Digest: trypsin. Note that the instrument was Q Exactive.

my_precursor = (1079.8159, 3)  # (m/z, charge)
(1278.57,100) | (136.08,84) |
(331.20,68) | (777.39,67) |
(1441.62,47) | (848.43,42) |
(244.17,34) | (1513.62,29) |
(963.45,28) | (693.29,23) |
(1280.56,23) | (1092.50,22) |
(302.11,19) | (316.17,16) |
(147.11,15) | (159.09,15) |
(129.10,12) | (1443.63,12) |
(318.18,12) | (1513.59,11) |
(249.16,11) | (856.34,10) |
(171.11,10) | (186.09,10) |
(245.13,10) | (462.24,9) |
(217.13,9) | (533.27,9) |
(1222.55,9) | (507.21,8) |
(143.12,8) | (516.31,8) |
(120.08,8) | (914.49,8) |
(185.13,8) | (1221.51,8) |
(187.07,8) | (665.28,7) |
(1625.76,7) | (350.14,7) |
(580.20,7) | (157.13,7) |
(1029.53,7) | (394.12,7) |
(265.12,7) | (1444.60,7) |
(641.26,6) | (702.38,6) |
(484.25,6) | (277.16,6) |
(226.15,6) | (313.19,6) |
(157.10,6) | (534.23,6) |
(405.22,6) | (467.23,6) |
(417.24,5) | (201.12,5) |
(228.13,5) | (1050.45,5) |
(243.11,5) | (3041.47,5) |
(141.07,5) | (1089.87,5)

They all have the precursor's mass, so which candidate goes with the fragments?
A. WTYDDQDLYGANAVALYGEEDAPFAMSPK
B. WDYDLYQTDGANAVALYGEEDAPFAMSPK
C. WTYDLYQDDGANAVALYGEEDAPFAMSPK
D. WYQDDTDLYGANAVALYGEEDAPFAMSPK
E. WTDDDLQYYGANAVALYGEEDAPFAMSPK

WDYDLYQTDGANAVALYGEEDAPFAMSPK (B). Number of matched b and y ions: 13 for A, 17 for B, 13 for C, 13 for D and 13 for E.

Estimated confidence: 0.99
Ions assigned:
1278.57: y12
136.08: imm(Y)
331.20: y3
777.39: y7
1441.62: y13
848.43: y8
244.17: y2
1513.62: b13
963.45: y9
693.29: b5
1092.50: y10
302.11: b2
316.17: int. APF
147.11: y1
159.09: imm(W)
129.10: y1-H2O
249.16: int. LY-CO
856.34: b6
171.11: int. AV
186.09: int. AN
245.13: int. PF
462.24: y4
217.13: int. PF-CO
533.27: y5
507.21: int. DYDL
143.12: int. AV-CO
120.08: imm(F)
185.13: int. AL
187.07: int. GE
1625.76: y15
350.14: int. YGE
580.20: b4
157.13: int. AL-CO
394.12: int. DYD
277.16: int. LY
226.15: y2-H2O
313.19: y3-H2O
157.10: y3-H2O++
534.23: int. PFAMS
243.11: int. GAN